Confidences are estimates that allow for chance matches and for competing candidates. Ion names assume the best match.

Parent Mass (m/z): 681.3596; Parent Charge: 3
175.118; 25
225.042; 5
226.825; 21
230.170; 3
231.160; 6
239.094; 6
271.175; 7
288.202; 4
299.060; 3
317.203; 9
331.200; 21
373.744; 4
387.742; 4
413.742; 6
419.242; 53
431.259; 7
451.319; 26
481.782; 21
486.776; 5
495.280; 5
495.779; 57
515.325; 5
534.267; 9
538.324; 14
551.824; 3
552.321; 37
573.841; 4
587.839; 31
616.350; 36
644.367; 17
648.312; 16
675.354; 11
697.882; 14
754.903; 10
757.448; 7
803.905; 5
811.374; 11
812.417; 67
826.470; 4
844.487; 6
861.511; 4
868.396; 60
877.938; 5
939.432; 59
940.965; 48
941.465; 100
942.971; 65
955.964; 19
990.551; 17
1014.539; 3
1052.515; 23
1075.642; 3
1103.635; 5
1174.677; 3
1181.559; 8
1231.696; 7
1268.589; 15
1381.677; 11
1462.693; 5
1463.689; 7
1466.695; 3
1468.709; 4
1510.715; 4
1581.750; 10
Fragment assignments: 175.118 [y1 +R] | 288.202 [y2 +I] | 419.242 [y3 +M] | 534.267 [y4 +D] | 648.312 [y5 +N] | 811.374 [y6 +Y] | 868.396 [y7 +G] | 939.432 [y8 +A] | 1052.515 [y9 +L] | 1181.559 [y10 +E] | 1268.589 [y11 +S] | 1381.677 [y12 +L] | 1510.715 [y13 +E] | 1581.750 [y14 +A] | 231.160 [b1++ +(tmtpro)-R] | 331.200 [b3++ +AE] | 387.742 [b4++ +L] | 861.511 [b5 +S] | 431.259 [b5++] | 990.551 [b6 +E] | 495.779 [b6++] | 1103.635 [b7 +L] | 552.321 [b7++] | 1174.677 [b8 +A] | 587.839 [b8++] | 1231.696 [b9 +G] | 616.350 [b9++] | 697.882 [b10++ +Y] | 754.903 [b11++ +N] | 812.417 [b12++ +D] | 877.938 [b13++ +M] | 271.175 [y2-NH3] | 515.325 [b2-NH3] | 644.367 [b3-NH3] | 757.448 [b4-NH3] | 844.487 [b5-NH3] | 486.776 [b6-H2O++] | 803.905 [b12-NH3++] | 1075.642 [a7] | 675.354 [p-H2O+++]
Top candidate: (tmtpro)-RAELSELAGYNDMIR
Probability correct: 0.99
Modifications: a TMTpro tag on the N-terminus | Chemical formula: C81[13C]7H145N23[15N]2O28S | Intensity explained: 65% | Bond coverage: 14 of 14 | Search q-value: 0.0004 | Protein match: Phosphoglucosamine mutase (glmM, Q6MLS4) | Protein positions: 392-406 | Protein's organism: Bdellovibrio bacteriovorus | Observed mass: 2041.057 Da

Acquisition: Sampled organism(s): Bdellovibrio bacteriovorus HD100. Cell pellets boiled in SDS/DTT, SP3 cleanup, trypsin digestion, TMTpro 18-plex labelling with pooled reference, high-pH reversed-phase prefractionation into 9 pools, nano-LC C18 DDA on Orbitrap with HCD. Sample conditions: strain: HD100 and K-12 MG1655; material: cell pellet; genotype: wild type; medium: Ca/HEPES buffer. Proteolytic enzyme: trypsin. Acquisition instrument: Orbitrap Fusion Lumos.